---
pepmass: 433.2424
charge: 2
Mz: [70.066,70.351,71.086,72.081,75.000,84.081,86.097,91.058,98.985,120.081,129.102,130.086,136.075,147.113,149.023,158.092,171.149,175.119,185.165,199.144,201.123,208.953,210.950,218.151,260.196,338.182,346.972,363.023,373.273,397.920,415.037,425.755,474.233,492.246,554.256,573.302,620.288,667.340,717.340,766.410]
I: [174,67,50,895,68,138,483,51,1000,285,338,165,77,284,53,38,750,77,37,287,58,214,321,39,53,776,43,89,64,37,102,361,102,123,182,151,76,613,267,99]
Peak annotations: y1 175.12, y2 338.18, y4 554.26, y5 667.34, y6 766.41, b2 199.14, y1-17 158.09, a2 171.15, immonium V 72.08, immonium L/I 86.10, immonium Y 136.08
Possible identities:
1. VVLTDYR (99%)
PTMs: none | Molecular formula: C39H64N10O12 | Theoretical neutral mass: 864.4705 Da | Mass error: -0.3 ppm | Intensity explained: 47% | Cleavages seen: 5 of 6 | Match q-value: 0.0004 | Protein: Uncharacterized protein (BKM63_21365, A0A1J7CJY2) | Protein's organism: Flavobacterium johnsoniae | Neutral mass: 864.470 Da | Stretches of unproven order: T4-D5

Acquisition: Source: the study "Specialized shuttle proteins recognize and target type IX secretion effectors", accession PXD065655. Sampled organism(s): Flavobacterium johnsoniae. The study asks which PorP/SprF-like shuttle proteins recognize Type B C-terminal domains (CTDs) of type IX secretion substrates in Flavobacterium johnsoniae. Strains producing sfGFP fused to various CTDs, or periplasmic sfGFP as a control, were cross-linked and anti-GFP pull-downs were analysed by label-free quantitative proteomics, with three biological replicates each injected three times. Sample conditions: strain: CJ1827 (streptomycin-resistant derivative of ATCC 17061); material: cell lysate; medium: Casitone Yeast Extract (CYE); extract: anti-GFP co-immunoprecipitation after DSSO cross-linking. Digestion enzyme: trypsin. The instrument used was Q Exactive Plus. These are deconvoluted peaks, so an ion of higher charge, the precursor included, can appear at its 1+ m/z.